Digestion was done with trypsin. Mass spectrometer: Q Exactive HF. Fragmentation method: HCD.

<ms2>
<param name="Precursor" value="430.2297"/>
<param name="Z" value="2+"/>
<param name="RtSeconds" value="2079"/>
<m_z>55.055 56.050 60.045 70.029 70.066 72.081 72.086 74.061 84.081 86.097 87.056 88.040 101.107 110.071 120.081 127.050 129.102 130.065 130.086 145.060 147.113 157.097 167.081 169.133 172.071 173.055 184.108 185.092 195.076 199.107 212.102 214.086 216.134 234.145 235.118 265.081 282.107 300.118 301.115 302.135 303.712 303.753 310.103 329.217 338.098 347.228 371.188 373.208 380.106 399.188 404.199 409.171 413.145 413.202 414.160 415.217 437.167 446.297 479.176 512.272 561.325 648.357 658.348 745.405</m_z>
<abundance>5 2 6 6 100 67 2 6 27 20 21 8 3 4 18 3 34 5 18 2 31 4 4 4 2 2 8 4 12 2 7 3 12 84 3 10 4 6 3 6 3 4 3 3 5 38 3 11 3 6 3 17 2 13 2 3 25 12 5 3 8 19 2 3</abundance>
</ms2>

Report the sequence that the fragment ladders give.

The precursor at m/z 430.2297, charge 2+, has a neutral mass of 858.445 Da.

y-ion series, C-terminus onward, starting at 19.018 (water plus a proton):
y1 147.113: +128.095 = K
y2 234.145: +87.032 = S
y3 347.228: +113.083 = L/I
y4 446.297: +99.069 = V
y5 561.325: +115.028 = D
y6 648.357: +87.032 = S
y7 745.405: +97.048 = P
MH+ minus the last y ion: 114.05 = N

b series read N-terminus first; origin at a proton (1.007):
b2 212.102: +211.095 = possibly N + P
b4 414.160: +202.058 = possibly A + M, or C + V, or D + S

This spectrum was matched to NPSDVLSK, which has a computed mass of 858.445 Da. The steps do not tell L from I, so the letters chosen there are not shown by the ladders.

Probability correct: 99%
Peak labels: imm P 70.066, y2 234.145, imm V 72.081, y3 347.228, y1-H2O 129.102, y1 147.113, imm K-NH3 84.081, a1 87.056, imm L/I 86.097, y6 648.357, y1-NH3 130.086, b2-NH3 195.076, y4 446.297, y2-H2O 216.134, y7^2 373.208, imm D 88.040, y5 561.325, a2 184.108, b2 212.102, imm S 60.045, internal SDV 302.135, internal PSD 300.118, internal PSDV 399.188, b3-NH3 282.107, internal PS 185.092, internal PS-CO 157.097, internal PS-H2O 167.081, imm K 101.107, y7 745.405, internal PSDVL 512.272, y3-H2O 329.217, internal SDVL 415.217, b4 414.160